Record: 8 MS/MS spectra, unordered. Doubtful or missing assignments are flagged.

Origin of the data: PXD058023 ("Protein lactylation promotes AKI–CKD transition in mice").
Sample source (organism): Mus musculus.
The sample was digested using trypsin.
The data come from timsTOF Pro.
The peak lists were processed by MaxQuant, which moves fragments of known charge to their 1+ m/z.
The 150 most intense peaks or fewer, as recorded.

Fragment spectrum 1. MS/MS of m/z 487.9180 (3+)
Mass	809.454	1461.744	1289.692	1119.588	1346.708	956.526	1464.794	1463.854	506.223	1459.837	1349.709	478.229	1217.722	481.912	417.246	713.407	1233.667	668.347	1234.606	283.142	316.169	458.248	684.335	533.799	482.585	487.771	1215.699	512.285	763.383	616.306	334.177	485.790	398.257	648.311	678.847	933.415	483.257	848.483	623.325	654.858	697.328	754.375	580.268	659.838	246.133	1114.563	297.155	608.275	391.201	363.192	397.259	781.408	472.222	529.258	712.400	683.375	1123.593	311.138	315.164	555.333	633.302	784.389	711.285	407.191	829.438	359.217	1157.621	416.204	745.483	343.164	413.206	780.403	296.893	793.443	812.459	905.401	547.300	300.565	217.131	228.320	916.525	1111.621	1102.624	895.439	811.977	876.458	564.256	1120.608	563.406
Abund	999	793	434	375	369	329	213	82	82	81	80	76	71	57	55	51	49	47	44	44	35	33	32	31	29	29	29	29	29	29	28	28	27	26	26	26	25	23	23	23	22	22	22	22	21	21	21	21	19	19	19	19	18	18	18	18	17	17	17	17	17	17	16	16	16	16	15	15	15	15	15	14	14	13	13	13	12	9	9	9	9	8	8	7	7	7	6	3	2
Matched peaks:
311.14  internal YF
334.18  internal GLY
343.16  b4
391.20  internal GGLY
397.26  y3
413.21  internal PK(+72.02)D
478.23  a5
481.91  precursor-H2O+++
506.22  b5
512.29  y4
712.40  y5
809.45  y6
956.53  y7
1119.59  y8
1289.69  y10
1346.71  y11
1461.74  precursor
Best candidate: N(+0.98)GGLYFPK(+72.02)DHLK, 0.90
Species: Mus musculus

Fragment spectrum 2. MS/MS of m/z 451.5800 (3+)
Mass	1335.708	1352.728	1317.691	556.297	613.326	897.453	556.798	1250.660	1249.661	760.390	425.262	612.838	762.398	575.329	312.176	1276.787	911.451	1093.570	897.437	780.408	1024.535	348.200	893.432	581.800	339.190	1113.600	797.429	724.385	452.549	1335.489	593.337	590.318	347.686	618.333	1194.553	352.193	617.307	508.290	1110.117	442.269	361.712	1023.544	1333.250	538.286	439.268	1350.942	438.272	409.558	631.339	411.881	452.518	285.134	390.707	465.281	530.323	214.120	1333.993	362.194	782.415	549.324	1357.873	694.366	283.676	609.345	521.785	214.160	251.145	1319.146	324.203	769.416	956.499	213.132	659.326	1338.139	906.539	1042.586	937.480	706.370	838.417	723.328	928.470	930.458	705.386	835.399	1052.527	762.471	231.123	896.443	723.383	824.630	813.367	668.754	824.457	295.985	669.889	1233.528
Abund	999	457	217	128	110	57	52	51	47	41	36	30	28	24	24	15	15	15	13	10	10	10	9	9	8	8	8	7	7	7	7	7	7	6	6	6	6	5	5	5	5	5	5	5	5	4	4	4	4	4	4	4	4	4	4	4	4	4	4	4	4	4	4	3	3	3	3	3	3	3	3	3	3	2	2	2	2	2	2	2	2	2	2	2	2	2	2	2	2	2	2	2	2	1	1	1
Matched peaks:
213.13  y3++
312.18  y2
362.19  b5-NH3++
390.71  b6-NH3++
425.26  y3
438.27  b3-H2O
465.28  internal IK(+86.04)H
556.30  y4
575.33  b4-H2O
593.34  b4
612.84  y9++
613.33  y5
723.38  b5-NH3
760.39  y6
780.41  b6-NH3
797.43  b6
897.45  y7
911.45  b7-NH3
928.47  b7
1023.54  b8-H2O
1024.54  b8-NH3
1352.73  precursor
Best candidate: QIK(+86.04)HFGMLHR, 0.85
Species: Mus musculus

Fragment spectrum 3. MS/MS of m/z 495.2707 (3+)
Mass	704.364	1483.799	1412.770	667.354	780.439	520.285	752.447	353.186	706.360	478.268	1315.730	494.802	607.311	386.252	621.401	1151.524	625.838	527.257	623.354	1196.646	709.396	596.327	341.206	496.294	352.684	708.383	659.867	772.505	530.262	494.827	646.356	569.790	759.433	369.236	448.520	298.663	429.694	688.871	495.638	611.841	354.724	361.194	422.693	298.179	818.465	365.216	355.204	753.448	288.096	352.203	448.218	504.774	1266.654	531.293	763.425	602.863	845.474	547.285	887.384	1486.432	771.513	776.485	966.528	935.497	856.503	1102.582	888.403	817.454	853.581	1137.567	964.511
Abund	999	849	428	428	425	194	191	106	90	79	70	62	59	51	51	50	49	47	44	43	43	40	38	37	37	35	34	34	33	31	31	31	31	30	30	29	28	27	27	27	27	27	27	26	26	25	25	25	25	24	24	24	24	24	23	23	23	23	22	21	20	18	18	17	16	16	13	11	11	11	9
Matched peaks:
352.68  y6++
365.22  b3-H2O
478.27  y4
520.29  b4
607.31  y5
625.84  b10++
667.35  b5
704.36  y6
752.45  a6
753.45  a6 M+1
763.43  b6-NH3
780.44  b6
817.45  y7
964.51  y8
1137.57  b9
1315.73  y10
1412.77  y11
1483.80  precursor
Best candidate: APK(+86.04)HFLPEMLSK, 0.85
Species: Mus musculus

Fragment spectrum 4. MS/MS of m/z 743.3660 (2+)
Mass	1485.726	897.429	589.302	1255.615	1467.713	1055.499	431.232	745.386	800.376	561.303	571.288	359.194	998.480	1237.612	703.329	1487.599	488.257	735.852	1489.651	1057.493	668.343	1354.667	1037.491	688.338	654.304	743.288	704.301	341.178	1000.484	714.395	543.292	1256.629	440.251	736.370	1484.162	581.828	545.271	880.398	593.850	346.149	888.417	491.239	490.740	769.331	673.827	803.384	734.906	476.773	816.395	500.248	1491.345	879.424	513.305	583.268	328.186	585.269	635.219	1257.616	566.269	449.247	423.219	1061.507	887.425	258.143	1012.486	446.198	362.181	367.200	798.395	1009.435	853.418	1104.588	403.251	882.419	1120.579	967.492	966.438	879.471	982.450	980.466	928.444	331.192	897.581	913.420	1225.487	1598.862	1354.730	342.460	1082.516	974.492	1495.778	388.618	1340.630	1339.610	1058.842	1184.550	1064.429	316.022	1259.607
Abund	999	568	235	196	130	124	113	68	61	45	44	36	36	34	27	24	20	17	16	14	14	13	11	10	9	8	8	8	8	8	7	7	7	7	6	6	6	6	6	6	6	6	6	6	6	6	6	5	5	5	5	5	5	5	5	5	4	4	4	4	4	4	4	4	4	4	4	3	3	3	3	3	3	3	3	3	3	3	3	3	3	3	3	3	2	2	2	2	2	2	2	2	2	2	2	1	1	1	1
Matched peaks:
258.14  y2-H2O
359.19  internal K(+72.02)GT
431.23  b3
488.26  b4
490.74  y9-H2O++
491.24  y9-H2O++ M+1
561.30  a5
571.29  b5-H2O
589.30  b5
668.34  b6-H2O
703.33  y6
800.38  y7
879.42  y8-H2O
880.40  y8-NH3
897.43  y8
967.49  b9
980.47  y9-H2O
998.48  y9
1037.49  y10-H2O
1055.50  y10
1082.52  b10
1237.61  y11-H2O
1255.62  y11
1256.63  y11 M+1
1339.61  b12
1354.67  y12
1485.73  precursor
Best candidate: MVK(+72.02)GTPPPSDQEK, 0.90
Species: Mus musculus

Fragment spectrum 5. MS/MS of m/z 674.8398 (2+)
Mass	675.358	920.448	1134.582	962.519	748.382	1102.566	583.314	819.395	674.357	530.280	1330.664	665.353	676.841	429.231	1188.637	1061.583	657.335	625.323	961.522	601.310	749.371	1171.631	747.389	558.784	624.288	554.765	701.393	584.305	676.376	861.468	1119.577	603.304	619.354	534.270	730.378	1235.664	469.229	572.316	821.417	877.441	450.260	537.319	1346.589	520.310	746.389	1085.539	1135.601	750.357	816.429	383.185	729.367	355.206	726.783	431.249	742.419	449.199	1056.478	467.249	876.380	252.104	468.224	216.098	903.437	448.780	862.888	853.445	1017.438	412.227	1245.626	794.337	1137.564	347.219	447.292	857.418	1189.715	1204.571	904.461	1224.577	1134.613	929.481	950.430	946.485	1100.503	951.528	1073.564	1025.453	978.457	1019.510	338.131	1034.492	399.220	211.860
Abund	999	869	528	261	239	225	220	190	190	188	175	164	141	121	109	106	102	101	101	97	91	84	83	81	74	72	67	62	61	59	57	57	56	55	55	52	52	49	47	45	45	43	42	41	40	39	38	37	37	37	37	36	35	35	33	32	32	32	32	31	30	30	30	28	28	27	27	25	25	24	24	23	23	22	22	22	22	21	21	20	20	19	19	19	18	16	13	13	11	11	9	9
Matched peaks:
429.23  b3
530.28  b4
534.27  y5
558.78  y10-H2O++
583.31  b5-H2O
601.31  b5
819.40  y8
903.44  y9-NH3
920.45  y9
1134.58  y10
Best candidate: DVK(+86.04)TAVDC(+57.02)GAVK, 0.40

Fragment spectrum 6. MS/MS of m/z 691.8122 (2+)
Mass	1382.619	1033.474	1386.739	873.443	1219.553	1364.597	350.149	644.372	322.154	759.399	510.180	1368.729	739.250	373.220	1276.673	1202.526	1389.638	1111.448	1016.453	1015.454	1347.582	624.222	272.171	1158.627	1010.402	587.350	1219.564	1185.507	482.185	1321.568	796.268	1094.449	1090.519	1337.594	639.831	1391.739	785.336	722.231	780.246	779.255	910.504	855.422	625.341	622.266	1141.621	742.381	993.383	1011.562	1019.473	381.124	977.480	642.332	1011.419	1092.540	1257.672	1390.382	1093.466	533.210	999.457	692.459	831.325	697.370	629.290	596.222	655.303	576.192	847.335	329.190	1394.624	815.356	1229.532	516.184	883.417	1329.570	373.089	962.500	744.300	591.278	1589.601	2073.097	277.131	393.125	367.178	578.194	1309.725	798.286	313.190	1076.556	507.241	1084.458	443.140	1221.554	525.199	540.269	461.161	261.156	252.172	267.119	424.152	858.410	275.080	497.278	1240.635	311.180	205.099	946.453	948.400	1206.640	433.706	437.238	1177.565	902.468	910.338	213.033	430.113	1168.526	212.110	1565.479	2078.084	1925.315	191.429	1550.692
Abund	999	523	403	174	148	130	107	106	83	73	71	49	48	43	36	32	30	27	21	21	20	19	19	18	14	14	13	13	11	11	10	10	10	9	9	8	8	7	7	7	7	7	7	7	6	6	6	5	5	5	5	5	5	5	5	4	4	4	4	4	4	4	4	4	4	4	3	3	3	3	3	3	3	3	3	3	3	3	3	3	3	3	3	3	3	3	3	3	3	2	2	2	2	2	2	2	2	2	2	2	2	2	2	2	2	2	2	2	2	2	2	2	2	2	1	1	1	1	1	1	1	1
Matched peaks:
272.17  y2
275.08  internal C(+57.02)N
322.15  a2
350.15  b2
373.22  y3
461.16  internal WC(+57.02)N
482.19  a3
510.18  b3
587.35  y4
624.22  b4
644.37  y5
722.23  b5-NH3
739.25  b5
759.40  y6
796.27  b6
873.44  y7
993.38  b7-NH3
1010.40  b7
1015.45  y8-H2O
1016.45  y8-NH3
1033.47  y8
1111.45  b8
1202.53  y9-NH3
1219.55  y9
1382.62  precursor
Best candidate: YWC(+57.02)NDGK(+86.04)TPR, 0.90

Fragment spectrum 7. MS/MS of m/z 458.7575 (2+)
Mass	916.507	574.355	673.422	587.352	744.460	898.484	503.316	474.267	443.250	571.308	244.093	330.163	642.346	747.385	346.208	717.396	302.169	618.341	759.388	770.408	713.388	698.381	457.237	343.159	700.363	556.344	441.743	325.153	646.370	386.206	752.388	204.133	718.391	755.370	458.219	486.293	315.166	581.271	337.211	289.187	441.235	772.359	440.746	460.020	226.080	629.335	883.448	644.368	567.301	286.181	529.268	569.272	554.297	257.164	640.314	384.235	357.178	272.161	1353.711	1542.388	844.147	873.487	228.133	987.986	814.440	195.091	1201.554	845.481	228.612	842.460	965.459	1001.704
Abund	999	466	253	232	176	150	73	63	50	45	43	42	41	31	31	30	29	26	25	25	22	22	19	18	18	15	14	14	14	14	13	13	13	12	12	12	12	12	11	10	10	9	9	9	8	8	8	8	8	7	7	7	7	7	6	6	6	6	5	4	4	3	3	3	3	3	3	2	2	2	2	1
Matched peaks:
204.13  y2
302.17  a2
330.16  b2
346.21  y4
443.25  b3
474.27  y5
571.31  b4
587.35  y6
642.35  b5
698.38  y7-H2O
713.39  b6
752.39  b7-H2O
770.41  b7
916.51  precursor
Best candidate: K(+72.02)ELQAAGK, 0.75

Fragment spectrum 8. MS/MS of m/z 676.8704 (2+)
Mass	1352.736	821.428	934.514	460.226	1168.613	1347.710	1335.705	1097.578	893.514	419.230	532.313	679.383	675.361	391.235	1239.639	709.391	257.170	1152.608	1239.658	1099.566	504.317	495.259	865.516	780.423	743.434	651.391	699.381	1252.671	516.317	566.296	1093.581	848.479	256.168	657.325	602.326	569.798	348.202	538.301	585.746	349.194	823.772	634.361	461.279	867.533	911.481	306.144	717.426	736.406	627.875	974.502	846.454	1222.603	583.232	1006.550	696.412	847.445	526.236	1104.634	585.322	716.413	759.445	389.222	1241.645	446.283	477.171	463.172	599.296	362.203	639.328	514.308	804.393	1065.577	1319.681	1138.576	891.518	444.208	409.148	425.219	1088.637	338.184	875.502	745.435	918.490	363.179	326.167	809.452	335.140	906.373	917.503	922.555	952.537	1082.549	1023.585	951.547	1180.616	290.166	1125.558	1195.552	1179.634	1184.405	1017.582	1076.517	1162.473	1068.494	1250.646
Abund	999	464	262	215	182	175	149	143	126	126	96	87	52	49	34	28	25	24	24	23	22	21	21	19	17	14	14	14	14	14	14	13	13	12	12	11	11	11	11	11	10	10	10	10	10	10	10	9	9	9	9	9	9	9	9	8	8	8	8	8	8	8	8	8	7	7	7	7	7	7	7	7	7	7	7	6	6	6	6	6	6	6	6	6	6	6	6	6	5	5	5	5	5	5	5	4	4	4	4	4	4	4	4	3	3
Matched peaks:
256.17  b3
306.14  internal AAY
391.24  a4
419.23  b4
460.23  y4
495.26  internal AYLF
504.32  a5
514.31  b5-H2O
532.31  b5
651.39  a6
679.38  b6
804.39  y6-NH3
821.43  y6
865.52  a7
875.50  b7-H2O
893.51  b7
934.51  y7
1097.58  y8
1168.61  y9
1239.64  y10
1352.74  precursor
Best candidate: IAAYLFK(+86.04)GNNR, 0.90